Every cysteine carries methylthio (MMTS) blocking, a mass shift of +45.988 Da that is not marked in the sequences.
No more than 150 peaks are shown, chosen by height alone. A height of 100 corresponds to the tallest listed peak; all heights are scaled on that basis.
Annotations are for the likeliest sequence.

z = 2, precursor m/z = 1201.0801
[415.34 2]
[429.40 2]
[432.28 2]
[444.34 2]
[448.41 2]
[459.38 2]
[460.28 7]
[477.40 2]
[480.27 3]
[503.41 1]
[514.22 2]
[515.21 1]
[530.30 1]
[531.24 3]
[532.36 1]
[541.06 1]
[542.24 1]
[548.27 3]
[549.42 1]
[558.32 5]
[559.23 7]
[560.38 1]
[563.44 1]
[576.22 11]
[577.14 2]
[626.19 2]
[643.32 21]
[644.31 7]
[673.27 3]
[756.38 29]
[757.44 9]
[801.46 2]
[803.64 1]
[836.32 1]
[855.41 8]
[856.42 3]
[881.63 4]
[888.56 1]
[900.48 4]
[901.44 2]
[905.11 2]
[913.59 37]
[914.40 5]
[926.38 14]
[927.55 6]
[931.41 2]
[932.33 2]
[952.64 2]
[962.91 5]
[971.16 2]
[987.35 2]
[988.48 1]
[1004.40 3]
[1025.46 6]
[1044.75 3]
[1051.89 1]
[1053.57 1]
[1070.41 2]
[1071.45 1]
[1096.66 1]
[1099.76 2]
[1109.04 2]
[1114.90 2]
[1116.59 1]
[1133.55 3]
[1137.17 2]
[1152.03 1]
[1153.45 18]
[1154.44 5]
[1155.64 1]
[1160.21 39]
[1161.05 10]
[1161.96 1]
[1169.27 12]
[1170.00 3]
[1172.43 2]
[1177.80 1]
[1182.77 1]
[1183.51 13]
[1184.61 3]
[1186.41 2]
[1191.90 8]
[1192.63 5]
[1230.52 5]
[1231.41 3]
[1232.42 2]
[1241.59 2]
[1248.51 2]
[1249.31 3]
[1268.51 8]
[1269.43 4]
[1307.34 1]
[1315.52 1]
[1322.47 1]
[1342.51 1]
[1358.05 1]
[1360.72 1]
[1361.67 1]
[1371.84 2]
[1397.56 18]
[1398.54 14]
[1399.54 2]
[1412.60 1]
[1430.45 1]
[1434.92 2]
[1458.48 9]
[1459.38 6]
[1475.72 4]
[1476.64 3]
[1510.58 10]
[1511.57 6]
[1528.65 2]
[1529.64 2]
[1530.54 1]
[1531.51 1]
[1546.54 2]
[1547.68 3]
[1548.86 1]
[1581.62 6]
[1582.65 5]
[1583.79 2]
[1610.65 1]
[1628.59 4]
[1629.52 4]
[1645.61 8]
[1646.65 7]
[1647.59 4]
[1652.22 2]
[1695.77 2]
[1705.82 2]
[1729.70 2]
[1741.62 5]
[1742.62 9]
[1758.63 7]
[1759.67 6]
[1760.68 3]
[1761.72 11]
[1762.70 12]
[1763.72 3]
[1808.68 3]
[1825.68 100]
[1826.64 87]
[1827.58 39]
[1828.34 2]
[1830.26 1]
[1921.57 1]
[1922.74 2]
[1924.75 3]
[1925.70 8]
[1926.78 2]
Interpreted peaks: 460.28 = b4-NH3+, 480.27 = y4+, 548.27 = a5+, 558.32 = b5-H2O+, 559.23 = b5-NH3+, 560.38 = b5-NH3+ iso1, 576.22 = b5+, 577.14 = b5+ iso1, 643.32 = y5+, 644.31 = y5+ iso1, 673.27 = b6+, 756.38 = y6+, 757.44 = y6+ iso1, 855.41 = y7+, 856.42 = y7+ iso1, 913.59 = y16++, 926.38 = y8+, 927.55 = y8+ iso1, 962.91 = y17++, 987.35 = b9-NH3+, 988.48 = b9-NH3+ iso1, 1004.40 = b9+, 1025.46 = y9+, 1133.55 = b10+, 1153.45 = y10+, 1154.44 = y10+ iso1, 1191.90 = parent-H2O++, 1230.52 = b11-H2O+, 1248.51 = b11+, 1268.51 = y11+, 1269.43 = y11+ iso1, 1397.56 = y12+, 1398.54 = y12+ iso1, 1458.48 = b13-NH3+, 1459.38 = b13-NH3+ iso1, 1475.72 = b13+, 1476.64 = b13+ iso1, 1510.58 = y13+, 1511.57 = y13+ iso1, 1581.62 = y14+, 1582.65 = y14+ iso1, 1628.59 = b15-NH3+, 1629.52 = b15-NH3+ iso1, 1645.61 = b15+, 1646.65 = b15+ iso1, 1741.62 = b16-NH3+, 1758.63 = b16+, 1759.67 = b16+ iso1, 1808.68 = y16-NH3+, 1825.68 = y16+, 1826.64 = y16+ iso1, 1924.75 = y17+
Peptide call: QGQYVPM[+15.9949]AIEDQVAVIYCGVR (good, 90%)
Calculated mass: 2400.1276 Da; Error: +7.5 ppm; Explained intensity: 64%; Bond coverage: 14 of 20; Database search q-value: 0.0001; Measured neutral mass: 2400.146 Da

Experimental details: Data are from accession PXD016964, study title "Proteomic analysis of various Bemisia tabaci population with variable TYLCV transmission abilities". Species of origin: Bemisia tabaci. The sample: material: whole adult insects; medium: cotton seedlings. Protease used: trypsin. Analysis was carried out on LTQ Orbitrap Velos. Fragments were measured at unit resolution, so match them within 0.5 m/z.